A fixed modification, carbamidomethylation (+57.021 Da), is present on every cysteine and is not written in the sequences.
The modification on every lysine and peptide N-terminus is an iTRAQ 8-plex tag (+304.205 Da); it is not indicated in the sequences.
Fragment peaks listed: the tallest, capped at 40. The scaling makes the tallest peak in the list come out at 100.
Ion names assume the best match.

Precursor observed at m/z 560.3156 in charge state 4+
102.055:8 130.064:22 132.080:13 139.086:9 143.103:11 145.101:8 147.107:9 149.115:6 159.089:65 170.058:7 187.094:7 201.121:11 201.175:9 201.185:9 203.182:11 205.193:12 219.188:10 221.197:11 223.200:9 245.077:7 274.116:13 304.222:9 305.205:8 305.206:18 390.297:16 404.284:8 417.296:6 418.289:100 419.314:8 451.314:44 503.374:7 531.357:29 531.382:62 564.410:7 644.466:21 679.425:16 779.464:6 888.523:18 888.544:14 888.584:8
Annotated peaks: 102.055 = immonium E, 159.089 = immonium W, 245.077 = internal ED, 390.297 = a1, 418.289 = b1, 451.314 = y1, 531.382 = b2, 564.410 = y2, 644.466 = b3, 679.425 = y3, 888.544 = b5
Suggested sequence: LLIEDWEGAVEDLK (99%)
Molecular formula: C88[13C]14H164N22[15N]2O31
Calculated monoisotopic mass: 2237.2405 Da
Mass error: -3.2 ppm
Intensity explained: 53%
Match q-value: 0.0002

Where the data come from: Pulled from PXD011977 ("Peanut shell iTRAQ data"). Source organism: Arachis hypogaea. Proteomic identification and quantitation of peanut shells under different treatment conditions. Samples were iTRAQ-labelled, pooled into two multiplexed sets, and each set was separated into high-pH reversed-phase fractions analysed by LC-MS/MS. The proteins underwent trypsin digestion. The mass spectrometer used for acquisition was TripleTOF 5600.